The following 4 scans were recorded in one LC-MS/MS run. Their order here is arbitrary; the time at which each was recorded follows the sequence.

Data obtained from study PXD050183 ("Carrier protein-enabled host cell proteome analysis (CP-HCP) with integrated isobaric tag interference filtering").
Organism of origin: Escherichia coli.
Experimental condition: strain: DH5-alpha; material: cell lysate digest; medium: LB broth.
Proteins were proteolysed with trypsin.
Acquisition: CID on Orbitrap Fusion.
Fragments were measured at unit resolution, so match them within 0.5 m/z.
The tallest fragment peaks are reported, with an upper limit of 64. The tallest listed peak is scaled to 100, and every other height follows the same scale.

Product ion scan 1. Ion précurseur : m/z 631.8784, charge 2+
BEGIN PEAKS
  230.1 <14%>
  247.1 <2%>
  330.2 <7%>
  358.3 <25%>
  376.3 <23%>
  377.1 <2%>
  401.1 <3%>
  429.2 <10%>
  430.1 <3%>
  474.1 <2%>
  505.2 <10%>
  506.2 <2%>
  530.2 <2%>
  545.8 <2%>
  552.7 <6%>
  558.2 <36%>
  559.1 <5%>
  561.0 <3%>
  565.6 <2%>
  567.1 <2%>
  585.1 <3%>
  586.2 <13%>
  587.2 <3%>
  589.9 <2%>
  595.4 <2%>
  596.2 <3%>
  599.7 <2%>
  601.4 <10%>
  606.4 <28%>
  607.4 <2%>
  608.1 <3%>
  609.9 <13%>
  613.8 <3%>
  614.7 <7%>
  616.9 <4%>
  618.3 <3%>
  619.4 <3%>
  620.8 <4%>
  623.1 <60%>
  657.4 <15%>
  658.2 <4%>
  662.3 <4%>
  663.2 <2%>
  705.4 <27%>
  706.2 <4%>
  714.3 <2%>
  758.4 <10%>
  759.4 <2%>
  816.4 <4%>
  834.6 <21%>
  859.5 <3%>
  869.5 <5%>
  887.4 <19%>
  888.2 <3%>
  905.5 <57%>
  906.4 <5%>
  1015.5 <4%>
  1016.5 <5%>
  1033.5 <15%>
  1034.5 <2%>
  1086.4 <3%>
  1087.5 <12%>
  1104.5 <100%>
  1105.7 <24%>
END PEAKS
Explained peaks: 330.2 is a1 | 358.3 is b1 or y1-H2O | 376.3 is y1 | 377.1 is y1 isotope | 429.2 is b2 | 430.1 is b2 isotope | 505.2 is y2 | 506.2 is y2 isotope | 558.2 is b3 | 559.1 is b3 isotope | 606.4 is y3 | 607.4 is y3 isotope | 623.1 is prec-H2O++ | 657.4 is b4 | 705.4 is y4 | 706.2 is y4 isotope | 758.4 is b5 | 759.4 is b5 isotope | 816.4 is y5-H2O | 834.6 is y5 | 859.5 is a6 | 869.5 is b6-H2O | 887.4 is b6 | 888.2 is b6 isotope | 905.5 is y6 | 906.4 is y6 isotope
Candidates, best first:
  [TMT6plex]-QAEVTEK[TMT6plex] (near certain)
Elution time: 12.4 minutes

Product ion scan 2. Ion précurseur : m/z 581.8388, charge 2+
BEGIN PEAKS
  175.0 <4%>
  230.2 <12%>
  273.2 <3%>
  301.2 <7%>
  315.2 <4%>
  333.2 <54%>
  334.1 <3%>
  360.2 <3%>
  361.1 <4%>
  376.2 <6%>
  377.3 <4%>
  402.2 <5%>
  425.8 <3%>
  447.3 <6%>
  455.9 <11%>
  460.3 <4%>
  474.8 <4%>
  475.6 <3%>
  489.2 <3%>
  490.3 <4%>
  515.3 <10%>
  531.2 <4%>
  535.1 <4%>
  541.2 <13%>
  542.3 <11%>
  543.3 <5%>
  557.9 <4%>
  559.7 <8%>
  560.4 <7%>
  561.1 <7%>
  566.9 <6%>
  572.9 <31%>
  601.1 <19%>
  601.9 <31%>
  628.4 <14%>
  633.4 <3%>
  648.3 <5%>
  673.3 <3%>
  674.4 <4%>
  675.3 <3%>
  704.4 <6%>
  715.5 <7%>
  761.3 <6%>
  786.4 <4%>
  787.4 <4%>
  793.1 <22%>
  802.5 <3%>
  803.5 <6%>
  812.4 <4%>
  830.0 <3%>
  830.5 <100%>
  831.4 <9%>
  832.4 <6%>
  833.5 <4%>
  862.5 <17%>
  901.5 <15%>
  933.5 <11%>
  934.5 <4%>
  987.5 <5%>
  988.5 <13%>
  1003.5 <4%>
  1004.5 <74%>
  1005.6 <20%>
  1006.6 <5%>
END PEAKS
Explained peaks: 175.0 is y1 | 273.2 is a1 | 301.2 is b1 | 315.2 is y3-H2O | 333.2 is y3 | 402.2 is b2 | 515.3 is b3 | 535.1 is y5 | 572.9 is prec-H2O++ | 628.4 is b4 | 648.3 is y6 | 715.5 is b5 | 761.3 is y7 | 802.5 is a6 | 812.4 is b6-H2O | 830.5 is b6 | 831.4 is b6 isotope | 862.5 is y8 | 901.5 is b7 | 988.5 is b8
Candidates, best first:
  [TMT6plex]-ATLLSDASR (near certain)
Elution time: 17.0 minutes

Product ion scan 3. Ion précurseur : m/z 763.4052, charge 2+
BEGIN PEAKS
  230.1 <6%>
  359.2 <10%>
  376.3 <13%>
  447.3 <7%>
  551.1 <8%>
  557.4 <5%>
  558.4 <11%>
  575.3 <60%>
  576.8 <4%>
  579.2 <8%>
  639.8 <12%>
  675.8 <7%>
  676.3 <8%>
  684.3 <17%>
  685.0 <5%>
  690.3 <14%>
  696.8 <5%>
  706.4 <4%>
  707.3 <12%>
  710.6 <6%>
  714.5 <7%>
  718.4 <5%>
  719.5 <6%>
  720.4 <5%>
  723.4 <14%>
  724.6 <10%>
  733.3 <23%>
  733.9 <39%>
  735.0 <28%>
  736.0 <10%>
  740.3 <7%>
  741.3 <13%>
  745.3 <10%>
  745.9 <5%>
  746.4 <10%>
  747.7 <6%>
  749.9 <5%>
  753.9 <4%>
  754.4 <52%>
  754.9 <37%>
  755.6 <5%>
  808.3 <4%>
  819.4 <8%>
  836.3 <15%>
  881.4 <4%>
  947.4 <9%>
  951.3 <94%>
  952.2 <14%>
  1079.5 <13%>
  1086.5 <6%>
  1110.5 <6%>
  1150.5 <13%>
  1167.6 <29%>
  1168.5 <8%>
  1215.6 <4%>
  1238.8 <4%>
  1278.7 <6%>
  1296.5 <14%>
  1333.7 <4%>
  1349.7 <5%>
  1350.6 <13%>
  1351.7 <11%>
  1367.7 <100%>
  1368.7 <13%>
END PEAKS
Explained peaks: 359.2 is b1 or y1-NH3 | 376.3 is y1 | 447.3 is y2 | 551.1 is a3 | 557.4 is y3-H2O | 558.4 is y3-NH3 | 575.3 is y3 | 579.2 is b3 | 690.3 is y4 | 707.3 is b4 | 754.4 is prec-H2O++ | 808.3 is a5 | 819.4 is y5 | 836.3 is b5 | 947.4 is y6 | 951.3 is b6 | 952.2 is b6 isotope | 1079.5 is b7 | 1110.5 is y7 | 1150.5 is b8 | 1167.6 is y8 | 1168.5 is y8 isotope
Candidates, best first:
  [TMT6plex]-EGYQEDQAK[TMT6plex] (near certain)
Elution time: 11.0 minutes

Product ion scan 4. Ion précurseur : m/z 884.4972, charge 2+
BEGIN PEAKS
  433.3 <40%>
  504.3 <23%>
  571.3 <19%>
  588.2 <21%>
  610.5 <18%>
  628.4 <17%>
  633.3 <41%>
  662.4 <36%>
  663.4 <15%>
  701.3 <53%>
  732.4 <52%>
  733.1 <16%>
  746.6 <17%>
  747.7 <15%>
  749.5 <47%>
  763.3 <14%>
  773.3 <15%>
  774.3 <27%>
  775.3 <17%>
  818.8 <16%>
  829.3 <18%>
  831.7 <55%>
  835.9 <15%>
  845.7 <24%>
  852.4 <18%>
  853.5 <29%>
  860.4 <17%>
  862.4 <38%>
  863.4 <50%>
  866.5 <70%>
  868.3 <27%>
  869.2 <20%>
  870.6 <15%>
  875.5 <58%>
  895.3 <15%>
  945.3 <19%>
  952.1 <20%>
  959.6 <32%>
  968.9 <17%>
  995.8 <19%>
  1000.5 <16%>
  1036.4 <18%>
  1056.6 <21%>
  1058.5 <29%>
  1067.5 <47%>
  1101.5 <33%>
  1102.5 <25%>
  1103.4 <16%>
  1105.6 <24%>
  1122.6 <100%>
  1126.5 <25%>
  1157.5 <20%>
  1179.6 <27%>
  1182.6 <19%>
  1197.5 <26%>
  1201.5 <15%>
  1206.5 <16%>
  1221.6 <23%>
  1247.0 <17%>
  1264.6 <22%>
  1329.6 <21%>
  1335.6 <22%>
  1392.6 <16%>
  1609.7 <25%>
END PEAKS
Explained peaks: 433.3 is y2 | 504.3 is y3 | 628.4 is b7-H2O | 633.3 is y4 | 732.4 is y5 | 831.7 is y6 | 875.5 is prec-H2O++ | 959.6 is y7 | 1036.4 is b10 | 1122.6 is y8 | 1221.6 is y9 | 1264.6 is b12 | 1335.6 is b13 | 1392.6 is b14
Candidates, best first:
  TSSTGLVYQVVEAGK[TMT6plex] (near certain)
Elution time: 40.5 minutes